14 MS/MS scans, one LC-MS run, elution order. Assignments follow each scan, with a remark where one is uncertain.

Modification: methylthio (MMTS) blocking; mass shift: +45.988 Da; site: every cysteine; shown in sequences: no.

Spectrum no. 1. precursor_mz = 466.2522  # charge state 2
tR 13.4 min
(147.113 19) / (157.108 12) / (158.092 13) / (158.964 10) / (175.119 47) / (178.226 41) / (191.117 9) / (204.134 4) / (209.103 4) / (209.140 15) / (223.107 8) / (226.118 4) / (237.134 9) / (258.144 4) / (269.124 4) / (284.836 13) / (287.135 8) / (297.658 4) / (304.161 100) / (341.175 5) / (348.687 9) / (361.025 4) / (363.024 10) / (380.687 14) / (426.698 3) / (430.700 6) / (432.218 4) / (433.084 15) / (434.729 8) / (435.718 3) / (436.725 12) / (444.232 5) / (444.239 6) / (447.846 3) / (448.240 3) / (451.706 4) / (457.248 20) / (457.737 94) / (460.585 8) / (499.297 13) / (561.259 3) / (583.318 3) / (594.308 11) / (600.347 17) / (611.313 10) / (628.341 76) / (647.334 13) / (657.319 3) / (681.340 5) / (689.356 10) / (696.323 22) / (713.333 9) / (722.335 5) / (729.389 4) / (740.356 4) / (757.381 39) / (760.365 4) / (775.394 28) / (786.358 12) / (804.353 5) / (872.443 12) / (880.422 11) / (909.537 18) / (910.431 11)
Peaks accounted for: 175.119 is y1 +R, 304.161 is y2 +E, 647.334 is y5 +TIE, 775.394 is y6 +Q, 499.297 is b4, 628.341 is b5 +E, 757.381 is b6 +E, 157.108 is y1-H2O, 158.092 is y1-NH3, 287.135 is y2-NH3, 611.313 is b5-NH3, 740.356 is b6-NH3, 600.347 is a5, 729.389 is a6, 457.248 is p-H2O++, 457.737 is p-NH3++
Hits:
  RQTIEER (prob. 80%)

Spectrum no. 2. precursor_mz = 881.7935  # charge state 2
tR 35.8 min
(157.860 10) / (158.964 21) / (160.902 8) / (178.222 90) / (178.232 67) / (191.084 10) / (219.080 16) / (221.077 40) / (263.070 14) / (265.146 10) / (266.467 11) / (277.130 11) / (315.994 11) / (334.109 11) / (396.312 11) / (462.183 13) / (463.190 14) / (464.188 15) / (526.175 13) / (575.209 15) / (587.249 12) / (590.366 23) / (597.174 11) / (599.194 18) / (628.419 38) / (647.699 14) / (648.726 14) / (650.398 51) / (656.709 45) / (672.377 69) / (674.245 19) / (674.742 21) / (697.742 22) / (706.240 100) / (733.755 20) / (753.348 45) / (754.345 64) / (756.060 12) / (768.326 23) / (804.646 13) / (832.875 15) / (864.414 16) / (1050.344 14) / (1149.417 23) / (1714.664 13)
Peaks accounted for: none
Hits: unassigned

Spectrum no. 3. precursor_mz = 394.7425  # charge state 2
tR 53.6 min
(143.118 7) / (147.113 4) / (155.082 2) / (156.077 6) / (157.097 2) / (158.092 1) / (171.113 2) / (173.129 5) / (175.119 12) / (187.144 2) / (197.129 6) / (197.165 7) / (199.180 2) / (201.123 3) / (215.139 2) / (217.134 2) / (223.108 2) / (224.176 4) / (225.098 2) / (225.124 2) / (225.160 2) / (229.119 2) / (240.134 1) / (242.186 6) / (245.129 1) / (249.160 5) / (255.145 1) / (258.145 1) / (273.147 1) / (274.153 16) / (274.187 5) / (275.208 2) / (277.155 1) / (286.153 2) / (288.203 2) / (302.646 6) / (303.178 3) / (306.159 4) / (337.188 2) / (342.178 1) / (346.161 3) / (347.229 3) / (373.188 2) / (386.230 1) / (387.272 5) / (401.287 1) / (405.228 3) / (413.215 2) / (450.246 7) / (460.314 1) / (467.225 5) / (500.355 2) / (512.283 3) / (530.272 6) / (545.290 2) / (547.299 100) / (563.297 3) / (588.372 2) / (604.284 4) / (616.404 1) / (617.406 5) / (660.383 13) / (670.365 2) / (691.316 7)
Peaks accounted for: 175.119 is y1 +R, 274.187 is y2 +V, 405.228 is y3 +M, 547.299 is y5 +AA, 274.153 is y5++, 660.383 is y6 +I, 242.186 is b2 +KI, 158.092 is y1-NH3, 530.272 is y5-NH3, 224.176 is b2-H2O, 225.160 is b2-NH3, 386.230 is p-NH3++, 373.188 is internal AAMV
Hits:
  KIAAMVR (prob. 60%)

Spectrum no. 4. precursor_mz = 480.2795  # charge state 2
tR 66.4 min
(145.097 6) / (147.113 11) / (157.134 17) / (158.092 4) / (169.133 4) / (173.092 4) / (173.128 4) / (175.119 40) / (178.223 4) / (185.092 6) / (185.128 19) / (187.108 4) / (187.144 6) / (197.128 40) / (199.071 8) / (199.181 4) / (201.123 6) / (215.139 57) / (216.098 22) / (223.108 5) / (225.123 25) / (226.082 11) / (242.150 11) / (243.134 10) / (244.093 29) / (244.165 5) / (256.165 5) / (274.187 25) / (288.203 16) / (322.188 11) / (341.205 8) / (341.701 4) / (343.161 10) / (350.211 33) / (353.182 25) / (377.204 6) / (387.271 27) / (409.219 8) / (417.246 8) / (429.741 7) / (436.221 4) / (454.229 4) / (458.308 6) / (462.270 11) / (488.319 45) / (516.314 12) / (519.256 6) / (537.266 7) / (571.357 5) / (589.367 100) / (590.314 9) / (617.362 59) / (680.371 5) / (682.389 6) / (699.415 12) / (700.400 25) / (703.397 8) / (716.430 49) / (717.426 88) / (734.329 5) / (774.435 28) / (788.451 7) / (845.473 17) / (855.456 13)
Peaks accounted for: 175.119 is y1 +R, 274.187 is y2 +V, 387.271 is y3 +L, 488.319 is y4 +T, 589.367 is y5 +T, 717.426 is y6 +Q, 243.134 is b2 +EL, 158.092 is y1-NH3, 571.357 is y5-H2O, 699.415 is y6-H2O, 700.400 is y6-NH3, 350.211 is y6-H2O++, 225.123 is b2-H2O, 353.182 is b3-H2O, 454.229 is b4-H2O, 215.139 is a2, 242.150 is internal LQ
Hits:
  ELQTTLVR (prob. 98%)
Monoisotopic mass: 958.5447 Da | Bond coverage: 6 of 7
Probably co-isolated: LAALNVTEK/2 at m/z 479.78, with 147.113 is y1, 185.128 is b2, 256.165 is b3, 377.204 is y3, 590.314 is y5, 703.397 is y6, 774.435 is y7, 845.473 is y8

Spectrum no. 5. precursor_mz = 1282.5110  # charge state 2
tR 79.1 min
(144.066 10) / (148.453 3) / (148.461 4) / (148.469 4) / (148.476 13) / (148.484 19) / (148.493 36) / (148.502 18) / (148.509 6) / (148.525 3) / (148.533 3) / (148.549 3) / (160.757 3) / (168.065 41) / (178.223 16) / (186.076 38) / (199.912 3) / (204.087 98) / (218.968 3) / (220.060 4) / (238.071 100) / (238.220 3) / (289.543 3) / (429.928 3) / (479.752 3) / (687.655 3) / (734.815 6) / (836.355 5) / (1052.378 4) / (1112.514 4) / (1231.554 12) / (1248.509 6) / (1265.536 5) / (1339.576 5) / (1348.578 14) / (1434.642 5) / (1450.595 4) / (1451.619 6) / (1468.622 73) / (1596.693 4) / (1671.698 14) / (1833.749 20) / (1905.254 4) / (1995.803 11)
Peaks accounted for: none
Hits: none found

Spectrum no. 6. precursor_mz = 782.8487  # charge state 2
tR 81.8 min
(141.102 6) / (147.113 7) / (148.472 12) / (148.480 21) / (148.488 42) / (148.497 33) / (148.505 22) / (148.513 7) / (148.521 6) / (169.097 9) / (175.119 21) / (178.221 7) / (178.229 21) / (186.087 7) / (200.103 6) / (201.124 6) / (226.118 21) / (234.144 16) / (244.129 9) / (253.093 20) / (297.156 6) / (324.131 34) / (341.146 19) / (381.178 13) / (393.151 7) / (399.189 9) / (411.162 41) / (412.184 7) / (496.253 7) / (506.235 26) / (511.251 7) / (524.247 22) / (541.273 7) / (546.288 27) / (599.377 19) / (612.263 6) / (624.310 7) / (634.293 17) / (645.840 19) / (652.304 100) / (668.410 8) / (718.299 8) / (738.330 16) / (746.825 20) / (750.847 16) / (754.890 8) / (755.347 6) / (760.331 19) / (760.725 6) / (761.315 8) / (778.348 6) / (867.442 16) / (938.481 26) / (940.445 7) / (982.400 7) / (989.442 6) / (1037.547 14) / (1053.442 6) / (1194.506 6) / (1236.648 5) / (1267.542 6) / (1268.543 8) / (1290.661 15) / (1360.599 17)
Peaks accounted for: none
Hits: none found

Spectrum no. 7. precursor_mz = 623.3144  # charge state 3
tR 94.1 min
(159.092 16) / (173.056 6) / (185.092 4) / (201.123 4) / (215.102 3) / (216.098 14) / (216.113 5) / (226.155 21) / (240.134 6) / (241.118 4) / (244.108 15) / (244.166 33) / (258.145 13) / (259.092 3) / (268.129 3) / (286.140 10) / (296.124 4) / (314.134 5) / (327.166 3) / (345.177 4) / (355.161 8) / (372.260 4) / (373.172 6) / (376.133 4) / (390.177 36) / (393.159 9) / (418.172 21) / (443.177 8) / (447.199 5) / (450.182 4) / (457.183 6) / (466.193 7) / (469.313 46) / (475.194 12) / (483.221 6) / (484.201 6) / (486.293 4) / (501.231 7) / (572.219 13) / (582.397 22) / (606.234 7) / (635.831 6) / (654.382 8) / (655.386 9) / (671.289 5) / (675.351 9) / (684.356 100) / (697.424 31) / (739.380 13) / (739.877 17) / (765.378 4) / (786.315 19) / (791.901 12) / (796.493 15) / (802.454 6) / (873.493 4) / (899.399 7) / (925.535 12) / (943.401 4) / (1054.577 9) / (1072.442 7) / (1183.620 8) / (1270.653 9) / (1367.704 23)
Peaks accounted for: none
Hits: unknown

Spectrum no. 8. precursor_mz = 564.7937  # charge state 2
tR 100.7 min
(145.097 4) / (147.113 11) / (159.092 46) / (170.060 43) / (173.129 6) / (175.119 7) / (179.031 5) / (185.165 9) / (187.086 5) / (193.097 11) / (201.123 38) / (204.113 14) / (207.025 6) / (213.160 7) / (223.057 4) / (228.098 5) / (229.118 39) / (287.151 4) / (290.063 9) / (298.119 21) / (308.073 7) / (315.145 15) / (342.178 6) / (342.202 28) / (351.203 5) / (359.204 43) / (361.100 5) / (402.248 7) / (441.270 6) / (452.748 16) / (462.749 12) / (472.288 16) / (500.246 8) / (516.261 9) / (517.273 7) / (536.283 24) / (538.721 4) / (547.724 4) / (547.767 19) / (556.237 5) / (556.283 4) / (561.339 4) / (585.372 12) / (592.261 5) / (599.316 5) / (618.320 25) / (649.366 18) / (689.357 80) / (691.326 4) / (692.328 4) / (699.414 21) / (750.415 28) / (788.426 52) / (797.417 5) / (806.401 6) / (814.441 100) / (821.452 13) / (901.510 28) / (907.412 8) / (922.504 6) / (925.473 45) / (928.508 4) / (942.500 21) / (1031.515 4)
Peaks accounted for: none
Hits: unassigned
Seems to contain ions of: DILVATDVAGR/2 at m/z 565.31, with 175.119 is y1, 229.118 is b2, 342.202 is b3, 402.248 is y4, 441.270 is b4, 517.273 is y5, 618.320 is y6, 689.357 is y7, 788.426 is y8, 901.510 is y9

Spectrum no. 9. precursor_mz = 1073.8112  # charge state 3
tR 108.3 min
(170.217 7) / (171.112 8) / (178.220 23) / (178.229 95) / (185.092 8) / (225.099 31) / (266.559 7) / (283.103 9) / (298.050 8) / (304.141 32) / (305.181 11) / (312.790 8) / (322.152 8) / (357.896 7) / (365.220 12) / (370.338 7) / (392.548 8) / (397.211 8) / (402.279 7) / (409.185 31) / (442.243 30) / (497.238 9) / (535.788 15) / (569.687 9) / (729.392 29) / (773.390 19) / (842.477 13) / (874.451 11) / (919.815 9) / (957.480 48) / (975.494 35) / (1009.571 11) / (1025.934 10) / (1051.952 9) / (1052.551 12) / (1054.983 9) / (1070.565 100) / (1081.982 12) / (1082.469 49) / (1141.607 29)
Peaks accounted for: none
Hits: no confident match

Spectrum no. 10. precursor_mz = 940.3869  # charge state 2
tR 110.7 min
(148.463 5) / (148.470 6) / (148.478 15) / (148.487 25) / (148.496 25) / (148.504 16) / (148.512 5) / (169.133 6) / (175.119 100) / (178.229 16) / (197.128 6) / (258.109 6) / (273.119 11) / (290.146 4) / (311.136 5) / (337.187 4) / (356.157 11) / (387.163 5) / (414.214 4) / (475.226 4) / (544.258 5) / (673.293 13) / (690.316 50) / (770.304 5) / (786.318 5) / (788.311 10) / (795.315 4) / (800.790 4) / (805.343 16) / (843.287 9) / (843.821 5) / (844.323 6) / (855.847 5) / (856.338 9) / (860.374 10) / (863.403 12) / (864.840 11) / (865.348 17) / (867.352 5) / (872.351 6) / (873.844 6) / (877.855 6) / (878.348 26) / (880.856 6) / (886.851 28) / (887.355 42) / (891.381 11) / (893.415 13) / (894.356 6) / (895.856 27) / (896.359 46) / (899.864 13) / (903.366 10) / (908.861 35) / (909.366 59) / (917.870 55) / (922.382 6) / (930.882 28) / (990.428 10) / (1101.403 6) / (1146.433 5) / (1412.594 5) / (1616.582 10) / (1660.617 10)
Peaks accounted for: none
Hits: unidentified

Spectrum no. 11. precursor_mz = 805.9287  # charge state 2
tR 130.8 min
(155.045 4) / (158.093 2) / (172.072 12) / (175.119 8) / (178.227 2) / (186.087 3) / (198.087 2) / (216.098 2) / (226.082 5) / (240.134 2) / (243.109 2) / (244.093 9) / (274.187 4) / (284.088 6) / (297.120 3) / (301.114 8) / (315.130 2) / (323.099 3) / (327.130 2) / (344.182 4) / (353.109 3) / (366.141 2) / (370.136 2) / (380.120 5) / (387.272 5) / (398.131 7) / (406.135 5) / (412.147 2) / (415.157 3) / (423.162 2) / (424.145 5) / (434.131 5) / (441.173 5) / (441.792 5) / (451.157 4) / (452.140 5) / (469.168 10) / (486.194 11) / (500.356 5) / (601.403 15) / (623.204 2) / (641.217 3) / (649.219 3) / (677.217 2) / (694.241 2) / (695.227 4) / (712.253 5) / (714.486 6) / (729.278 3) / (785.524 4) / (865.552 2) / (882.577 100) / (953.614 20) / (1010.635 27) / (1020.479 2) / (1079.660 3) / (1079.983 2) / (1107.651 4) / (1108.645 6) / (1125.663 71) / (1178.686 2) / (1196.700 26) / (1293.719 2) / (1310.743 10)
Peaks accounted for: 175.119 is y1 +R, 601.403 is y5, 714.486 is y6 +L, 785.524 is y7 +A, 882.577 is y8 +P, 441.792 is y8++, 216.098 is b2 +QS, 729.278 is b7, 158.093 is y1-NH3, 865.552 is y8-NH3, 198.087 is b2-H2O, 712.253 is b7-NH3
Hits:
  QSLGCHGPALLSLLR (prob. 90%)
Monoisotopic mass: 1609.8433 Da | Bond coverage: 6 of 14

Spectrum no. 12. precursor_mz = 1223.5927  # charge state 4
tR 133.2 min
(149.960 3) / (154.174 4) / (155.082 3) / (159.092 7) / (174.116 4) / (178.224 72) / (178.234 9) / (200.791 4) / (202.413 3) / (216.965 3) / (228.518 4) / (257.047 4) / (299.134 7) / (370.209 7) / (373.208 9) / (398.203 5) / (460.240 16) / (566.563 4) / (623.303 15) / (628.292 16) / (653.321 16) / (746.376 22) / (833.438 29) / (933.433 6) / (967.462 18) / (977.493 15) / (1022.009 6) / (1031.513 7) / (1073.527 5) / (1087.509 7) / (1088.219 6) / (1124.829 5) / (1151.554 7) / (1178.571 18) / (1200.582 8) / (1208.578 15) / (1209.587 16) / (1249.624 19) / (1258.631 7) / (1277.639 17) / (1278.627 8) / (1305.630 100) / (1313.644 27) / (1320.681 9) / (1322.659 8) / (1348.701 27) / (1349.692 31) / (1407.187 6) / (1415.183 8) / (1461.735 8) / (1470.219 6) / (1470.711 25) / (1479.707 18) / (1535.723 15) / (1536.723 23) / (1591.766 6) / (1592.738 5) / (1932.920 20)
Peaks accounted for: none
Hits: not identified

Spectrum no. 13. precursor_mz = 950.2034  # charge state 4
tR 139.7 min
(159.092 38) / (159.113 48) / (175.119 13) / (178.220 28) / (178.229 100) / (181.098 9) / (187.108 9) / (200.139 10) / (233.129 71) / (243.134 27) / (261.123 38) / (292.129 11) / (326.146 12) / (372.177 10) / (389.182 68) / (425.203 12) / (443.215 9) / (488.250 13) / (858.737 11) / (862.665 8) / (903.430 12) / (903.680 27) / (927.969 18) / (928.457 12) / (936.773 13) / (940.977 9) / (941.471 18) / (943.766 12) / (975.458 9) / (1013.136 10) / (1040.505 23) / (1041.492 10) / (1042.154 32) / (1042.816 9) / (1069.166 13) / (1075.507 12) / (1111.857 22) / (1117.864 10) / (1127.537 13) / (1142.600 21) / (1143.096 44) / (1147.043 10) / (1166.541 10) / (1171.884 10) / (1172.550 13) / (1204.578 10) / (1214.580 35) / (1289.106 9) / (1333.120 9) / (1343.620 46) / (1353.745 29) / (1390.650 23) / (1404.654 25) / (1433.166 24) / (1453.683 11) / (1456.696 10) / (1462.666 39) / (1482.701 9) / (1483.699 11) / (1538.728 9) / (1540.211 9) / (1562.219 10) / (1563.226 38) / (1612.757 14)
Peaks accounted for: none
Hits: no peptide assigned

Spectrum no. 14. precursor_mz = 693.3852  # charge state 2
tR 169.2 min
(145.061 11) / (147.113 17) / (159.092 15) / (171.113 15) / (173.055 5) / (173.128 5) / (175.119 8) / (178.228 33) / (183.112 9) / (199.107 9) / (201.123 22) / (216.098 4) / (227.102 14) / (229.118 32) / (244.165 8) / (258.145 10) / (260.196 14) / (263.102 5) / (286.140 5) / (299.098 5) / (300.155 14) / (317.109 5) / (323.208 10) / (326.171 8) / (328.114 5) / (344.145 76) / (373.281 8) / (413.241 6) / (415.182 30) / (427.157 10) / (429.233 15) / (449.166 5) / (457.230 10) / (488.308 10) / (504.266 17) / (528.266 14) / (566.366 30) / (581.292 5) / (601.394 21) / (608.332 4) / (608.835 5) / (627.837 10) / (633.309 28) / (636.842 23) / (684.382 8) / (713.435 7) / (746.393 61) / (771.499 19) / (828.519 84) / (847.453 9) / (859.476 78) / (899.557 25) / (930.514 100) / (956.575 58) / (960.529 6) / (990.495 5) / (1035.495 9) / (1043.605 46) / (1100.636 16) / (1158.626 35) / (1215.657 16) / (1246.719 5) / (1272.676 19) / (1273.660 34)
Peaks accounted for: 147.113 is y1 +K, 488.308 is y4 +VLE, 1100.636 is y9, 1272.676 is y11 +DG, 636.842 is y11++, 229.118 is b2 +LD, 286.140 is b3 +G, 415.182 is b4 +E, 627.837 is y11-H2O++, 201.123 is a2, 258.145 is a3, 684.382 is p-H2O++
Hits:
  LDGEDLRVVLEK (prob. 40%)
Probably co-isolated: LDDLALLEDLEK/2 at m/z 693.87, with 344.145 is b3, 457.230 is b4, 504.266 is y4, 528.266 is b5, 633.309 is y5, 746.393 is y6, 859.476 is y7, 930.514 is y8, 1043.605 is y9, 1158.626 is y10, 1273.660 is y11

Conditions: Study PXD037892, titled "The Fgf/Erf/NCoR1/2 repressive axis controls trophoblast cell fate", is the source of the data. The sample analysed here came from Mus musculus. Anti-FLAG M2 co-immunoprecipitation from nuclear extracts of Tbl1x-3xFlag trophoblast stem cells; on-bead trypsin/LysC digestion; nano RSLC coupled to Orbitrap Fusion Lumos or Q Exactive HF. Recorded for this sample: strain: TSGFP trophoblast stem cell line; material: trophoblast stem cells; genotype: Tbl1x-3xFlag overexpression; treatment: PD0325901; dose: 3 µM; extract: anti-FLAG co-immunoprecipitation of nuclear extract, on-bead digest; method: Orbitrap Fusion Lumos. Proteolysis: trypsin. The fragmentation method was HCD.